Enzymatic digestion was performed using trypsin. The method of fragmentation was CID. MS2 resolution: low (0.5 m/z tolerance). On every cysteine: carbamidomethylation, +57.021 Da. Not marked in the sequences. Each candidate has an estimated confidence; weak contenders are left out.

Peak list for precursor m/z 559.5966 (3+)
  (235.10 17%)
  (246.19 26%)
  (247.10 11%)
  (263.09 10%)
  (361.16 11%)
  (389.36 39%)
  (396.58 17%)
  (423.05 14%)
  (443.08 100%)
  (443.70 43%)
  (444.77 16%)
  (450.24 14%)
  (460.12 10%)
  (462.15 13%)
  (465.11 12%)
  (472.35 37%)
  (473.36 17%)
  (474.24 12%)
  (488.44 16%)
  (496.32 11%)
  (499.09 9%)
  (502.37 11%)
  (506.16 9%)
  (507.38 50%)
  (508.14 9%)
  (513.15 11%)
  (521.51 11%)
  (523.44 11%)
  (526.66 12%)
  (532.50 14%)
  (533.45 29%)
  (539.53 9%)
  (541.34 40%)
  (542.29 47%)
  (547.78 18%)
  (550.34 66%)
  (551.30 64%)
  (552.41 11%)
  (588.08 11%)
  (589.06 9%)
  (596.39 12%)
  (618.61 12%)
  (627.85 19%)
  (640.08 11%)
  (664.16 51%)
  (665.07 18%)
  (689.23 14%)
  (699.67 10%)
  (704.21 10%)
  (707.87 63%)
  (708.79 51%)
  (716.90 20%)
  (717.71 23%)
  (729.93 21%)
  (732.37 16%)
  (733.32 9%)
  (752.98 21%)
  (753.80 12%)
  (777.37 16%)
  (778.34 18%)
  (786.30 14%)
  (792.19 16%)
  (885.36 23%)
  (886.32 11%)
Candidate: DFCQLKPYYTDAR, very high
Chemical formula: C75H109N19O23S | Theoretical neutral mass: 1675.7664 Da | Intensity explained: 34% | Bonds covered: 8 of 12 | Observed mass: 1675.768 Da | Order taken from the database: D1-F2, Q4-L5, P7-Y8, A12-R13
Annotated peaks:
| m/z | ion |
|---|---|
| 246.19 | y2 |
| 361.16 | y3 |
| 462.15 | y4 |
| 885.36 | y7 |
| 443.08 | y7++ |
| 507.38 | y8++ |
| 627.85 | y10++ |
| 707.87 | y11++ |
| 472.35 | y11+++ |
| 263.09 | b2 |
| 423.05 | b3 |
| 664.16 | b5 |
| 526.66 | b8++ |
| 235.10 | a2 |
| 665.07 | b5 M+1 |
| 886.32 | y7 M+1 |